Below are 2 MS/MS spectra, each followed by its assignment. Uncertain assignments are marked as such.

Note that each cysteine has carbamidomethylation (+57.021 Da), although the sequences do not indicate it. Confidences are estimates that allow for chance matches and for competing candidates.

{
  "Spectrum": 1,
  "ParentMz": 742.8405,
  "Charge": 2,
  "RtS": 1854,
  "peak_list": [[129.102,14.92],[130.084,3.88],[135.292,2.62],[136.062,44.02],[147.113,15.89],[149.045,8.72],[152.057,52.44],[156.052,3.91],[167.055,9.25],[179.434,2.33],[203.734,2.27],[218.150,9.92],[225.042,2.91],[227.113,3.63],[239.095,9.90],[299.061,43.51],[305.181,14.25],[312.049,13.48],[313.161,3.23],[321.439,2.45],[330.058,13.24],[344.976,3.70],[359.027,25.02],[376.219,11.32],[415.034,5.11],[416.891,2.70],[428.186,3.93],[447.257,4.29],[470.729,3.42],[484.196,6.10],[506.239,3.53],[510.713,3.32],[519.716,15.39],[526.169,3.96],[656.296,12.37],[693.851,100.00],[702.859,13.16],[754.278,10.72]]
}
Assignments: 129.102 y(1)-H2O | 130.084 y(1)-NH3 | 147.113 y(1) | 218.150 y(2) | 227.113 b(2)-NH3 | 305.181 y(3) | 313.161 b(3)-H3PO4 | 376.219 y(4) | 428.186 b(4)-H3PO4 | 447.257 y(5) | 470.729 b(9)-H3PO4++ | 484.196 b(8)++ | 510.713 b(9)-H2O++ | 519.716 b(9)++ | 526.169 b(4) | 656.296 b(6)-H3PO4 | 693.851 prec-H3PO4++ | 754.278 b(6)
Interpretation: SRS(ph)DIDVNAAASAK - 0.55; or S(ph)RSDIDVNAAASAK - 0.45
Same sequence; the site is what is uncertain.
Taxon: Homo sapiens

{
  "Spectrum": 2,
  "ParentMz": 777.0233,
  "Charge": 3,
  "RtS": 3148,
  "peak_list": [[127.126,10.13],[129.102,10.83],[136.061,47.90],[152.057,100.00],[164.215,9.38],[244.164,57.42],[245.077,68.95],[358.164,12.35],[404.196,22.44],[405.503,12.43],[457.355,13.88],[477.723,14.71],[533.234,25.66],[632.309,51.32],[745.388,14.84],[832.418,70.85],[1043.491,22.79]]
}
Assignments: 129.102 y(1)-H2O | 244.164 y(2) | 404.196 y(3) | 533.234 y(4) | 632.309 y(5) | 745.388 y(6) | 832.418 y(7) | 1043.491 b(11)-H3PO4
Interpretation: VAAS(ph)PKS(ph)PTAALNESLVECPK - 0.70; or VAAS(ph)PKSPT(ph)AALNESLVECPK - 0.10; or VAASPKS(ph)PT(ph)AALNESLVECPK - 0.05
Same sequence; the site is what is uncertain.
Taxon: Homo sapiens

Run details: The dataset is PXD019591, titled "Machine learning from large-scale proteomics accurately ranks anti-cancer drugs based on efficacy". Organism: Homo sapiens. Sample details: material: cancer cell line. Enzyme used for proteolysis: trypsin. MS/MS acquired on Q Exactive Plus.